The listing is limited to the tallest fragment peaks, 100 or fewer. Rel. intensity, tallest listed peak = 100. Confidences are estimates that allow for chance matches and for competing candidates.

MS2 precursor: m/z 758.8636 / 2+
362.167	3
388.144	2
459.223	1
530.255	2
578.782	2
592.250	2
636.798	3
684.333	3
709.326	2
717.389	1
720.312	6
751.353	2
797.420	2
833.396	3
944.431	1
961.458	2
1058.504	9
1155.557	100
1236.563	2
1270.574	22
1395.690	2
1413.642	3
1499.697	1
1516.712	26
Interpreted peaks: 592.25 (y5) | 720.31 (y6 +Q) | 833.40 (y7 +I) | 961.46 (y8 +Q) | 1058.50 (y9 +P) | 1155.56 (y10 +P) | 1270.57 (y11 +D) | 709.33 (y12 2+ +F) | 362.17 (b3 +VFD) | 459.22 (b4 +P) | 684.33 (b6 +PQ) | 797.42 (b7 +I) | 944.43 (y8-NH3) | 1516.71 (p)
Match: VFDPPQIQDSQDK
Confidence: high
Could also be: nothing close
Modified residues: none
Calculated mass: 1515.7205 Da
Error: -5.2 ppm
From protein: RBR-type E3 ubiquitin transferase (PDIGIT_LOCUS8284, A0A9W4UFW8)
Protein positions: 60-72
Measured neutral mass: 1515.713 Da
Residues the ladder does not order: D9-K13

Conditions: This one is from Periconia digitata. Sample conditions: strain: Y3 (CNCM I-4278); material: mycelium. Cleavage enzyme: trypsin. Recorded on timsTOF Pro.